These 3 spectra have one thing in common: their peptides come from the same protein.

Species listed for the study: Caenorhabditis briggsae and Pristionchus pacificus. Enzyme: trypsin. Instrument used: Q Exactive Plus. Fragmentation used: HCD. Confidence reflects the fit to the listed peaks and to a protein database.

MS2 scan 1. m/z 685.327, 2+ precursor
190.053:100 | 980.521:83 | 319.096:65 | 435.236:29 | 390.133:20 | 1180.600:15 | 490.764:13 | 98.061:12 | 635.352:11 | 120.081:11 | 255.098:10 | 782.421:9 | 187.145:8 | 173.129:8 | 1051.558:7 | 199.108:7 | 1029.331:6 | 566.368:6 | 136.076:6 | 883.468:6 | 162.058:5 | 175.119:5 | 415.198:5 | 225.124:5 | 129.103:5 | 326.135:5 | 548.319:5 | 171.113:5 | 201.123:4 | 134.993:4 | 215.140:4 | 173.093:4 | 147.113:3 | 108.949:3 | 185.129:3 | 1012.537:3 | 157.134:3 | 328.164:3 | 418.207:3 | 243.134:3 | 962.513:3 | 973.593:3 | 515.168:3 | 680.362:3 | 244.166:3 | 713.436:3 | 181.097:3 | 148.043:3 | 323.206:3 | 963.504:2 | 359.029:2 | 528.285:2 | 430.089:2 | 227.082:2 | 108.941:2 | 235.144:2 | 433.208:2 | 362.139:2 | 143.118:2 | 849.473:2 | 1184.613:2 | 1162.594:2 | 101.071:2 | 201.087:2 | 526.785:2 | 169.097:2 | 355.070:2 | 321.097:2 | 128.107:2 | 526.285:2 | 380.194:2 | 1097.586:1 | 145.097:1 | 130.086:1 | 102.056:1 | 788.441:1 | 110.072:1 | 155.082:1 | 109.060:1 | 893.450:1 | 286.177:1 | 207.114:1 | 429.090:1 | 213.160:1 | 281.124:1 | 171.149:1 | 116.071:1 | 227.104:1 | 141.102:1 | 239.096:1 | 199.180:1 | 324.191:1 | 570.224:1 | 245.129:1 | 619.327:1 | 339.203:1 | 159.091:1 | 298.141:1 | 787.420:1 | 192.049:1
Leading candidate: [+42.0106]-M[+15.9949]EAPTFSIPYR (99%)
Ion assignments: 102.056: immonium E | 120.081: immonium F | 136.076: immonium Y | 141.102: int. AP-CO | 162.058: a1 | 169.097: int. AP | 171.113: int. PT-CO | 173.093: int. EA-CO | 173.129: int. SI-CO | 175.119: y1 | 181.097: int. PT-H2O | 190.053: b1 | 199.108: int. PT | 201.087: int. EA | 201.123: int. SI | 255.098: b2-CH4SO | 298.141: int. EAP | 319.096: b2 | 326.135: b3-CH4SO | 362.139: a3 | 390.133: b3 | 418.207: y3-NH3 | 433.208: int. PTFS | 435.236: y3 | 490.764: y8++ | 526.285: y9++ | 526.785: y9++ isotope | 548.319: y4 | 570.224: b5-H2O | 635.352: y5 | 782.421: y6 | 883.468: y7 | 962.513: y8-H2O | 980.521: y8 | 1051.558: y9 | 1162.594: y10-H2O | 1180.600: y10

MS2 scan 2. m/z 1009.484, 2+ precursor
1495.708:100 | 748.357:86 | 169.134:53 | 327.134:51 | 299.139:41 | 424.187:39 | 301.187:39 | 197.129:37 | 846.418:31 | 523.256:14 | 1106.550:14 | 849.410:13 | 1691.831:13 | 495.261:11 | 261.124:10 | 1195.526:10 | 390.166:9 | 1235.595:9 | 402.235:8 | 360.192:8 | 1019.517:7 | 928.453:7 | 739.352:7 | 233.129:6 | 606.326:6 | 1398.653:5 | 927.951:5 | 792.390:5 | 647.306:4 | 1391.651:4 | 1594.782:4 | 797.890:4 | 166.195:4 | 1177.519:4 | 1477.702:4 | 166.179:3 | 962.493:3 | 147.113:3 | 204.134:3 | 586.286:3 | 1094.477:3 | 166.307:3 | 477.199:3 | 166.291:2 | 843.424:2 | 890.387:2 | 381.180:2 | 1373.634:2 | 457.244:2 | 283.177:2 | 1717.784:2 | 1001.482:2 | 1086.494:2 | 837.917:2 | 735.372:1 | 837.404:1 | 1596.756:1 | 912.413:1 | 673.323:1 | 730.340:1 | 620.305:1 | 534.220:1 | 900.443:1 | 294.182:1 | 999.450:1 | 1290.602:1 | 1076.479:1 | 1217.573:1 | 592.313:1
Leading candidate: YYPVPYESGLGGEGFTPGK (99%)
Ion assignments: 147.113: y1 | 169.134: int. PV-CO | 197.129: int. PV | 204.134: y2 | 233.129: int. YP-CO | 261.124: int. YP | 283.177: y3-H2O | 294.182: int. PVP | 299.139: a2 | 301.187: y3 | 327.134: b2 | 360.192: int. YPV | 390.166: int. PYE | 402.235: y4 | 424.187: b3 | 457.244: int. YPVP | 477.199: int. PYES | 495.261: a4 | 523.256: b4 | 534.220: int. PYESG | 586.286: int. PVPYE | 592.313: a5 | 606.326: y6 | 620.305: b5 | 647.306: int. PYESGL | 673.323: int. PVPYES | 735.372: y7 | 739.352: y15-H2O++ | 748.357: y15++ | 792.390: y8 | 797.890: y16++ | 846.418: y17++ | 849.410: y9 | 912.413: b7 | 927.951: y18++ | 928.453: y18++ isotope | 962.493: y10 | 999.450: b8 | 1019.517: y11 | 1106.550: y12 | 1217.573: y13-H2O | 1235.595: y13 | 1398.653: y14 | 1477.702: y15-H2O | 1495.708: y15 | 1594.782: y16 | 1691.831: y17 | 1717.784: b16

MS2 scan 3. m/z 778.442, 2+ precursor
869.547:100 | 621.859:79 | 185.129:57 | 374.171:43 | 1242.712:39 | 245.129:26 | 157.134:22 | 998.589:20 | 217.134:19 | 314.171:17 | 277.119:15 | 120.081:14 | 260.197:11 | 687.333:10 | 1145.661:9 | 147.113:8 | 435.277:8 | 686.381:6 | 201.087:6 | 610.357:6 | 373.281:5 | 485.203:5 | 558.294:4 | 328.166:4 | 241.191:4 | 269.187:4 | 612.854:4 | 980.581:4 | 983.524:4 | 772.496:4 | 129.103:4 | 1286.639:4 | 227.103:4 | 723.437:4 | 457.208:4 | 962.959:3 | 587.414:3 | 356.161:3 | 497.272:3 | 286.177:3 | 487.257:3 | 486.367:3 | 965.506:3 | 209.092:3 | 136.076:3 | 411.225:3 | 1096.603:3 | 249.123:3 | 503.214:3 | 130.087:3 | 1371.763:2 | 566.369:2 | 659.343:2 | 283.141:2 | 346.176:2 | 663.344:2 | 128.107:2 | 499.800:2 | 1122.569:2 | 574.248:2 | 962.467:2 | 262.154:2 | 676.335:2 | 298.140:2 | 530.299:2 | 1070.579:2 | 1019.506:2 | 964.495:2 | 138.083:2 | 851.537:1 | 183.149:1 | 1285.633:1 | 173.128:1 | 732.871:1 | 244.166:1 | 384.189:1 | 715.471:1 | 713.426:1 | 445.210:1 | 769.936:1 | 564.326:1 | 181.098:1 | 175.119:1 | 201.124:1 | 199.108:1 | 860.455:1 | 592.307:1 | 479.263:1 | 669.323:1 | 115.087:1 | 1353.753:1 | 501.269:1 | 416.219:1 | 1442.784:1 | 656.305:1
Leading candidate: LAEPFEPGQTLILK (99%)
Ion assignments: 120.081: immonium F | 129.103: y1-H2O | 130.087: y1-NH3 | 147.113: y1 | 157.134: a2 | 185.129: b2 | 199.108: int. EP-CO | 201.087: int. AE | 209.092: int. EP-H2O | 217.134: int. PF-CO | 227.103: int. EP | 245.129: int. PF | 249.123: int. FE-CO | 260.197: y2 | 277.119: int. FE | 283.141: int. PGQ | 286.177: a3 | 298.140: int. AEP | 314.171: b3 | 356.161: int. EPF-H2O | 373.281: y3 | 374.171: int. EPF | 384.189: int. PGQT | 411.225: b4 | 435.277: y8++ | 445.210: int. AEPF | 486.367: y4 | 497.272: int. PGQTL | 499.800: y9++ | 503.214: int. EPFE | 530.299: a5 | 558.294: b5 | 564.326: y10-H2O++ | 587.414: y5 | 610.357: int. PGQTLI | 612.854: y11-H2O++ | 621.859: y11++ | 656.305: int. PFEPGQ | 659.343: a6 | 669.323: b6-H2O | 686.381: y12++ | 687.333: b6 | 715.471: y6 | 772.496: y7 | 851.537: y8-H2O | 869.547: y8 | 980.581: y9-H2O | 998.589: y9 | 1145.661: y10 | 1242.712: y11 | 1353.753: y12-H2O | 1371.763: y12 | 1442.784: y13

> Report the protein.
Galectin (WBGene00305056, A0A8R1V3Q0, Pristionchus pacificus).

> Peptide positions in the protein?
MEAPTFSIPYR (1-11), LAEPFEPGQTLILK (14-27), YYPVPYESGLGGEGFTPGK (144-162).

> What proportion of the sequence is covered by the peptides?
Coverage by residue: 44 of 277 (16%).